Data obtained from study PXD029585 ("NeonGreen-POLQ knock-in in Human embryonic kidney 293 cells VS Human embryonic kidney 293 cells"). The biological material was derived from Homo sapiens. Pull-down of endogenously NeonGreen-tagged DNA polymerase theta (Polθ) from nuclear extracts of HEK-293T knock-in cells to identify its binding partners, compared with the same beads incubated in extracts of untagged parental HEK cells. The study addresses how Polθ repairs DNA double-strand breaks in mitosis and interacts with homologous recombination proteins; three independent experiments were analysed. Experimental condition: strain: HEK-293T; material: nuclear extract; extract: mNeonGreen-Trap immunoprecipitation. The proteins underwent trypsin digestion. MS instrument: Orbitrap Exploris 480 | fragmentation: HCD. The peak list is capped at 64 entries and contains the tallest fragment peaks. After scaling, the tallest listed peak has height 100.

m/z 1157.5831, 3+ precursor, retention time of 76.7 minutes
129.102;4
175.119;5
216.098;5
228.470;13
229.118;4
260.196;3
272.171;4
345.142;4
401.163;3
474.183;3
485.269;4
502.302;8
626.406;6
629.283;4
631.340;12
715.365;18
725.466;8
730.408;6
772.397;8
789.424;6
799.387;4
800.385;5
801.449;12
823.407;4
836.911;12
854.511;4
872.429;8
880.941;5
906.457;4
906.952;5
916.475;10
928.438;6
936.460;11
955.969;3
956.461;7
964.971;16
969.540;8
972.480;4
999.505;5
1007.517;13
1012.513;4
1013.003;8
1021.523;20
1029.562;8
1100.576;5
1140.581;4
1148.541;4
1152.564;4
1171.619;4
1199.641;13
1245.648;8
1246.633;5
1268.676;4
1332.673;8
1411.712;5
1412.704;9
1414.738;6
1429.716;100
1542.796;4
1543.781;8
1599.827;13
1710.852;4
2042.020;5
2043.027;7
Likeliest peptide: KREVLVEDMVSQEEAQGLPSSELDAVENQLK (confidence 99%)
Mods: none | Elemental formula: C146H244N40O55S | Monoisotopic mass: 3469.7246 Da | Share of listed intensity explained: 82% | Backbone bonds with an ion: 22 of 30 | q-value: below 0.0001 | From protein: Zinc finger protein 24 (ZNF24, P17028) | Residues: 147-177 | Taxon: Homo sapiens
Peak annotations: 129.10 (y1-H2O); 216.10 (internal-SQ); 229.12 (internal-EV); 260.20 (y2); 345.14 (internal-SQE); 474.18 (internal-SQEE); 485.27 (b8 2+); 502.30 (y4); 626.41 (b5); 629.28 (internal-PSSELD); 631.34 (y5); 715.37 (y13 2+); 725.47 (b6); 730.41 (y6); 772.40 (b13 2+); 801.45 (y7); 836.91 (b14 2+); 854.51 (b7); 872.43 (b15 2+); 916.48 (y8); 936.46 (b16 2+); 955.97 (b17-H2O 2+); 956.46 (b17-NH3 2+); 964.97 (b17 2+); 969.54 (b8); 1012.51 (y9-NH3); 1013.00 (b18-NH3 2+); 1021.52 (b18 2+); 1029.56 (y9); 1100.58 (b9); 1140.58 (y10-H2O); 1148.54 (b21-NH3 2+); 1199.64 (b10); 1245.65 (y11); 1268.68 (b11-H2O); 1332.67 (y12); 1411.71 (y13-H2O); 1412.70 (y13-NH3); 1414.74 (b12); 1429.72 (y13); 1542.80 (y14); 1543.78 (b13); 1599.83 (y15); 1710.85 (y16-NH3); 2042.02 (b18); 2043.03 (b18 isotope)